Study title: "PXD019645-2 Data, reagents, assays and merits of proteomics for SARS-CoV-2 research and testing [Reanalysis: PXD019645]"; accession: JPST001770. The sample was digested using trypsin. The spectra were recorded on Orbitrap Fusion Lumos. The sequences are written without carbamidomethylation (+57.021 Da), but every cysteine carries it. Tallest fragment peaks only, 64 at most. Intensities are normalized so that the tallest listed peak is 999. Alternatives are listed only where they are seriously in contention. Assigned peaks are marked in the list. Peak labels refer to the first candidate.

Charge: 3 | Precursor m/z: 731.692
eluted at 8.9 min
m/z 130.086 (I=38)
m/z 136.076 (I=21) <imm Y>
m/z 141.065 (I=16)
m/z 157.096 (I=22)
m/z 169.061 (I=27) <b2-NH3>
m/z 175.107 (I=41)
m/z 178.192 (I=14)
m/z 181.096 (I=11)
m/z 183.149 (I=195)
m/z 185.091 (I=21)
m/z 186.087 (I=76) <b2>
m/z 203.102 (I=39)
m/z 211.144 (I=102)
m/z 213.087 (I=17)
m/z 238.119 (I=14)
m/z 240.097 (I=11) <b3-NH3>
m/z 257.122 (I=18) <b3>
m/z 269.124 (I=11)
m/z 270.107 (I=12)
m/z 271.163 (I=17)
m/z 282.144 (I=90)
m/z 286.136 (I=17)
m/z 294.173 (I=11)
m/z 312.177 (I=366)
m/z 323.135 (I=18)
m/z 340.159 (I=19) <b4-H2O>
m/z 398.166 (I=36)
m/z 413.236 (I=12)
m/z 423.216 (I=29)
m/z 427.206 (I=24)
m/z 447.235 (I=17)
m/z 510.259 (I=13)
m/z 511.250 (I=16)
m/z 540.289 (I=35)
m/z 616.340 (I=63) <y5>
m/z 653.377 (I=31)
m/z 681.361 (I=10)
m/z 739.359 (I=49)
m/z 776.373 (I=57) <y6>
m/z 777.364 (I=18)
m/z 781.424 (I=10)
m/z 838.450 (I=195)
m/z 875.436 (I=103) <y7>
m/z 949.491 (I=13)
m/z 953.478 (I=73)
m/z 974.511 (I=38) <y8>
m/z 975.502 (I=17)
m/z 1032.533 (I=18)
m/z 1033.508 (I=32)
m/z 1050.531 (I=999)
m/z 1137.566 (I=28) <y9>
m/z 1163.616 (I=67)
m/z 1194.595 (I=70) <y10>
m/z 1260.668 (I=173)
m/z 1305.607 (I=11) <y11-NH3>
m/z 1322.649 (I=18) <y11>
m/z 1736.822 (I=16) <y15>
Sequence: ANATVDGLEQGYVVCPSEKR 99%
Mods: only the fixed ones
Elemental formula: C92H149N27O33S
Bond coverage: 10 of 19
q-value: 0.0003
Order not fixed by the main ion series: A1-N2, T4-V5, D6-E9, P16-R20
Likely interfering peptide: TTPLPDGQILDHR [z=2] - 203.102 (b2), 312.177 (y2), 413.236 (b4), 427.206 (y3), 540.289 (y4), 838.450 (y7), 953.478 (y8), 1050.531 (y9), 1163.616 (y10), 1260.668 (y11)